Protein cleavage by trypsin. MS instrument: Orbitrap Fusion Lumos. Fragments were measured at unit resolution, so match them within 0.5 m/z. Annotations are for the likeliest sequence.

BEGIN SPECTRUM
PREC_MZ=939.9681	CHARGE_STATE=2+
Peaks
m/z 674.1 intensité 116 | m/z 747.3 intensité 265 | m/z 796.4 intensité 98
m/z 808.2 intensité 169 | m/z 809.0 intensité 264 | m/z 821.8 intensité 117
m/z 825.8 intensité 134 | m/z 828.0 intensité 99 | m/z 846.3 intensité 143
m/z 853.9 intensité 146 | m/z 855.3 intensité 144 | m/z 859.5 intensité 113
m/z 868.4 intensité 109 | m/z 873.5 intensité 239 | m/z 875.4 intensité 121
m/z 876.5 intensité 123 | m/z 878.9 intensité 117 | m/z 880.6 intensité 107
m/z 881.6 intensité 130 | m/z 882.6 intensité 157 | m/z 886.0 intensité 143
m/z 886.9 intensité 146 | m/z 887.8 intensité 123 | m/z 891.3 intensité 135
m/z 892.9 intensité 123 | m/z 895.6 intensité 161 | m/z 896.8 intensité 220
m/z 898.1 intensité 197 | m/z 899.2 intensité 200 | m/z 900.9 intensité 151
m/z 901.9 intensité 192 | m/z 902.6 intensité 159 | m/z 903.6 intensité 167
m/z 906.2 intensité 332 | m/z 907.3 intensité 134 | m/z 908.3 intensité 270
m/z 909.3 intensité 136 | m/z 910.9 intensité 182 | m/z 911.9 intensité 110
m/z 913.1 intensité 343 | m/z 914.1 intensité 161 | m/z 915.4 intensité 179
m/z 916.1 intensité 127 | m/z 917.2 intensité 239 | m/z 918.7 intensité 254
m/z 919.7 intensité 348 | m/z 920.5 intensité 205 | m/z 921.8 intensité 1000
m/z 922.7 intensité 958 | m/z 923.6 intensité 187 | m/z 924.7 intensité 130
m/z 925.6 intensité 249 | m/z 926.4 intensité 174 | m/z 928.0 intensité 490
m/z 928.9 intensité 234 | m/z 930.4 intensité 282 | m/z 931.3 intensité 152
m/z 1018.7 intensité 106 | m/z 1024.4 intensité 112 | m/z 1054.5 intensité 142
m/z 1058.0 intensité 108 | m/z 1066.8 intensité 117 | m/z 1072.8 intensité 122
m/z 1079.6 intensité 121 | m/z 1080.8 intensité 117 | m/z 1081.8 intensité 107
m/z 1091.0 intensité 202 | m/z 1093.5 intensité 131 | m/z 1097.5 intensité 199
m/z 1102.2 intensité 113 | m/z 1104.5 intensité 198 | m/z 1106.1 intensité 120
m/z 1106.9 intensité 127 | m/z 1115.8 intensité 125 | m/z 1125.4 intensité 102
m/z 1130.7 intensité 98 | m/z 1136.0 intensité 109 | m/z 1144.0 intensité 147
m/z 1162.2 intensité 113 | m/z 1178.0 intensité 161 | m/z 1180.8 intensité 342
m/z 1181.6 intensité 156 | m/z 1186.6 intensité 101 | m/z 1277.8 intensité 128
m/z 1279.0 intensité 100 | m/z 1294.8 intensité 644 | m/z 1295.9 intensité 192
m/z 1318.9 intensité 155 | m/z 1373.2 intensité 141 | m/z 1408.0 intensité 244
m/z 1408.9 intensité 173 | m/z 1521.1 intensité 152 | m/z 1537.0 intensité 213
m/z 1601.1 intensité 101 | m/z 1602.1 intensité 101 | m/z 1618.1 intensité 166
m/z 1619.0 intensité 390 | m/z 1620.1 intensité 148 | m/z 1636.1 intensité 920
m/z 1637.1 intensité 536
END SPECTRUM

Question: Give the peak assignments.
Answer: y9 = 1066.8, y10 +N = 1180.8, y11 +N = 1294.8, y12 +L = 1408.0, y13 +L = 1521.1, y15^2+ +GI = 846.3, b12 = 1318.9, b14 +FA = 1537.0, b15 +V = 1636.1, y11-17 = 1277.8, b15-18 = 1618.1, b15-17 = 1619.0, y10 13C = 1181.6, y11 13C = 1295.9, y12 13C = 1408.9, b15-17 13C = 1620.1, b15 13C = 1637.1

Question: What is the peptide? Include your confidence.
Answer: STGILLNNEM[Oxidation]NDFAVPK
Confidence: 0.99

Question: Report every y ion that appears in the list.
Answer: y9, y10, y11, y12, y13 and y15.